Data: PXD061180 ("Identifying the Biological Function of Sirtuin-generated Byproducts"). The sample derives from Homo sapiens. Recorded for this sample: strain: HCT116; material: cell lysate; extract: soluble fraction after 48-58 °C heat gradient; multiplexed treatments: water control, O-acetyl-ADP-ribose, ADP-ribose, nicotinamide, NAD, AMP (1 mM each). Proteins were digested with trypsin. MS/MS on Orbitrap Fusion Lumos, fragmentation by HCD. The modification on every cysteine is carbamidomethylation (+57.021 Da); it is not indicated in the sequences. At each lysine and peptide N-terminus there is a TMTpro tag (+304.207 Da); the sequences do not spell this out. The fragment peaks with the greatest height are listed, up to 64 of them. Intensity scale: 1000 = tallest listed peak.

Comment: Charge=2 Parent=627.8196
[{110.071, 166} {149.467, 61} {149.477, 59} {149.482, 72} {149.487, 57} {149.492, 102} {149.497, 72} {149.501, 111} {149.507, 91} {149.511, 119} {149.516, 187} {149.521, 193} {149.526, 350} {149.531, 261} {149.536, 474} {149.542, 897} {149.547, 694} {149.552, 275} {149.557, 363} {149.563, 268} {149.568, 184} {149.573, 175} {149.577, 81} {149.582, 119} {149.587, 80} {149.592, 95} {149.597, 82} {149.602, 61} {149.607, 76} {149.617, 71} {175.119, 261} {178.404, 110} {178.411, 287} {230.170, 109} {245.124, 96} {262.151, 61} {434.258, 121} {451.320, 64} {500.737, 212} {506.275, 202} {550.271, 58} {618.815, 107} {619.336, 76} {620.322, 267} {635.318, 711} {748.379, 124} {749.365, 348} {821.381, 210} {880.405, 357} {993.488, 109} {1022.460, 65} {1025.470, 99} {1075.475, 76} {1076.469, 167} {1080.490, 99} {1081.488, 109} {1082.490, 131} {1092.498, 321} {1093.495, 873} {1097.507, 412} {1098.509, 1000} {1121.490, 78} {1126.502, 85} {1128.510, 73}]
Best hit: EADEMLSR
Reliability: confident
Modified residues: only the fixed ones; Monoisotopic mass: 1253.6246 Da; Precursor error: +0.0 ppm; Cleavages seen: 6 of 7; Peptide ends: one end was not made by the enzyme
What each peak is:
y1: 175.119
y2-17: 245.124
y2: 262.151
b1: 434.258
y4: 506.275
precursor-18^2+: 618.815
b3: 620.322
y5: 635.318
b4: 749.365
y7: 821.381
b5: 880.405
b6: 993.488